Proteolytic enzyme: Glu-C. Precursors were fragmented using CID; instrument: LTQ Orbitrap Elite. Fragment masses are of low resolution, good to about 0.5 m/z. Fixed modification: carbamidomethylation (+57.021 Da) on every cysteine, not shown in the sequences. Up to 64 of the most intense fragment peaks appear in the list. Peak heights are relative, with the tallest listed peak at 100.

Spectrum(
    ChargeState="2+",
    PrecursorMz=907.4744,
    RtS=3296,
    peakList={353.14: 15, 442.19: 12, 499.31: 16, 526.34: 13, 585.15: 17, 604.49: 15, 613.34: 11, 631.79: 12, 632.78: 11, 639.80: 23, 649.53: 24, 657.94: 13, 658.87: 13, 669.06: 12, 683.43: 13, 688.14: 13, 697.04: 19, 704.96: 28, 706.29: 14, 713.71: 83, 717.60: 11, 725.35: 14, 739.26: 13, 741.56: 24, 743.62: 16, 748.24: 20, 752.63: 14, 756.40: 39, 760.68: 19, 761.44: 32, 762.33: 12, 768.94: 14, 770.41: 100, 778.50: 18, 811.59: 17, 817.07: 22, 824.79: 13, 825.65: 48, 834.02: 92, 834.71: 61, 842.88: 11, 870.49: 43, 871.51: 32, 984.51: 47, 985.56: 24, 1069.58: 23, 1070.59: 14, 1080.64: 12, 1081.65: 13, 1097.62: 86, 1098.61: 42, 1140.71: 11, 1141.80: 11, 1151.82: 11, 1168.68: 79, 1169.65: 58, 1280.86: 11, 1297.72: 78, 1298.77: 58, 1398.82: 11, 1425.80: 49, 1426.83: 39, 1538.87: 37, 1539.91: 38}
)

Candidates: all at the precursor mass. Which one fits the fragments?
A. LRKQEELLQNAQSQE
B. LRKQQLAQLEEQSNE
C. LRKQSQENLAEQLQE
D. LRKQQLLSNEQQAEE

The answer is C, LRKQSQENLAEQLQE.

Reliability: 99%
Assignments:
  499.31 y4-H2O
  526.34 b4
  613.34 b5
  649.53 b11++
  741.56 b6
  834.02 b14++
  870.49 b7
  984.51 b8
  985.56 b8 M+1
  1080.64 b9-NH3
  1097.62 b9
  1098.61 b9 M+1
  1140.71 a10
  1168.68 b10
  1169.65 b10 M+1
  1297.72 b11
  1298.77 b11 M+1
  1425.80 b12
  1426.83 b12 M+1
  1538.87 b13
  1539.91 b13 M+1